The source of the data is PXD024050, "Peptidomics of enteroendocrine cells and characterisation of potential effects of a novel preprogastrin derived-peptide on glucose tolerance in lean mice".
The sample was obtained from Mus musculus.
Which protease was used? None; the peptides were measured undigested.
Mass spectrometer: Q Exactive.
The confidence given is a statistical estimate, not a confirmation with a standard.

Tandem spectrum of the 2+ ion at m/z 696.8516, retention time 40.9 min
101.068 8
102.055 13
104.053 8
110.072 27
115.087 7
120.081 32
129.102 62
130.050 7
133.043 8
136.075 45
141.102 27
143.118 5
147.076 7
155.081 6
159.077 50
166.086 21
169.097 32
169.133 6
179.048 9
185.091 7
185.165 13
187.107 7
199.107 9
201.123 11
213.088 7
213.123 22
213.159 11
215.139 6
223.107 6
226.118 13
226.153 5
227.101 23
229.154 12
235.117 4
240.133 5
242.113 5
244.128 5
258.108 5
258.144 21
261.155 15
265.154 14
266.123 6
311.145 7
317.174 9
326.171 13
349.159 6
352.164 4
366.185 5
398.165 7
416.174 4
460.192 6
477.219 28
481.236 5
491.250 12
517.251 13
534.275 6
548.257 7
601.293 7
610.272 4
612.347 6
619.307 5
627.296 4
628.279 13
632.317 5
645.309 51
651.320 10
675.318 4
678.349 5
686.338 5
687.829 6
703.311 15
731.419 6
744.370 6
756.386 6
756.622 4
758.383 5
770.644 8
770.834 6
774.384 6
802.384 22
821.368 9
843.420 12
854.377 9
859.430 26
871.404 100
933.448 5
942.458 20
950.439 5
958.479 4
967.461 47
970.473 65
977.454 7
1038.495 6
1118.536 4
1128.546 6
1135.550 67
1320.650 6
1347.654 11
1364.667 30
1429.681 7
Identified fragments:
166.09: y1
265.15: y2
491.25: y4
619.31: y5
967.46: y8
1038.50: y9
1135.55: y10
159.08: b2
258.14: b3
774.38: b8
1128.55: b11
601.29: y5-H2O
950.44: y8-NH3
240.13: b3-H2O
326.17: internal-PEV
349.16: internal-PNH
477.22: internal-PNHQ
517.25: internal-PAPNH
645.31: internal-PAPNHQ
703.31: internal-PNHQPE
102.06: immonium E
110.07: immonium H
120.08: immonium F
Possible identities:
1. SAVPAPNHQPEVF 0.99
PTMs: none | Explained intensity: 34% | Backbone bonds with an ion: 8 of 12 | Protein's organism: Mus musculus | Neutral mass: 1391.689 Da | Residues whose order the peaks leave open: S1-A2, P6-H8, P10-E11